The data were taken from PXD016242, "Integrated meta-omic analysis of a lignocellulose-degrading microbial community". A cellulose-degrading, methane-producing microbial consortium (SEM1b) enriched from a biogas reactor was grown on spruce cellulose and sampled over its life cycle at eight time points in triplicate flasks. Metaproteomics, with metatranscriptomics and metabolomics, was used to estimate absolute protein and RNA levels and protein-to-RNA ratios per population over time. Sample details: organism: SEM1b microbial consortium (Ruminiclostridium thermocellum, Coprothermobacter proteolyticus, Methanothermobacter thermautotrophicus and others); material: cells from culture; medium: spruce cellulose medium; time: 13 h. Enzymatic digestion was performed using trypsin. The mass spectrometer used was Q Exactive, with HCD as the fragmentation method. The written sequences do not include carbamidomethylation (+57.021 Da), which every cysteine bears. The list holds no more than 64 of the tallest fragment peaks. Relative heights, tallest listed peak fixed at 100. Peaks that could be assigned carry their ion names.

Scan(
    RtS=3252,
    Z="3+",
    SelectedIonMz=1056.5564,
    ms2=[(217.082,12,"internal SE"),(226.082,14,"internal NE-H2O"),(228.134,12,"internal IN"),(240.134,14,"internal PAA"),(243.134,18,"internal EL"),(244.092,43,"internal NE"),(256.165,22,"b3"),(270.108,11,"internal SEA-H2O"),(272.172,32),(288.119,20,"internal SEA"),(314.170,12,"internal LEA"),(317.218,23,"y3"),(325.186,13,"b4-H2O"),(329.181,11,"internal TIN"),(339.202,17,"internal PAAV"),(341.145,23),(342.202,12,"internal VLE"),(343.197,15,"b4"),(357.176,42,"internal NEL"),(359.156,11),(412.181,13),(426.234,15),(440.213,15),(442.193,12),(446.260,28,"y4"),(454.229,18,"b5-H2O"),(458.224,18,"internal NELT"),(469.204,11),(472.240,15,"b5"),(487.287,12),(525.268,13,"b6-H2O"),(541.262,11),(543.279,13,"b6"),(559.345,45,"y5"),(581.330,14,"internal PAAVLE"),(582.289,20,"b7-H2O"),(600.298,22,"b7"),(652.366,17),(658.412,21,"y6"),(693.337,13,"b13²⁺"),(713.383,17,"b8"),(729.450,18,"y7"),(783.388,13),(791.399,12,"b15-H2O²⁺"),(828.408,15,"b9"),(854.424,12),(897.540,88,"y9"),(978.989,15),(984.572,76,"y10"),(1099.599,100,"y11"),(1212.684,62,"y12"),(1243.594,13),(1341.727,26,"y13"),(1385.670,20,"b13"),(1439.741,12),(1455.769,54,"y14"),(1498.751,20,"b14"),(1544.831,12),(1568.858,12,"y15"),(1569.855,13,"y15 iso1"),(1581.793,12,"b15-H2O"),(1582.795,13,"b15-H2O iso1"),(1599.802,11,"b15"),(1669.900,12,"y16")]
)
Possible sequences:
#1 AALSEAGIDWKNELTINELDSPAAVLEAVK - very strong
Modifications: none | Elemental formula: C140H227N35O48 | Theoretical neutral mass: 3166.6398 Da | Precursor mass error: +2.4 ppm | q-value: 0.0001 | Taxon: Acetivibrio thermocellus | Observed mass: 3166.647 Da | Residues the ladder does not order: A1-L3, W10-E13, P22-A23, A28-K30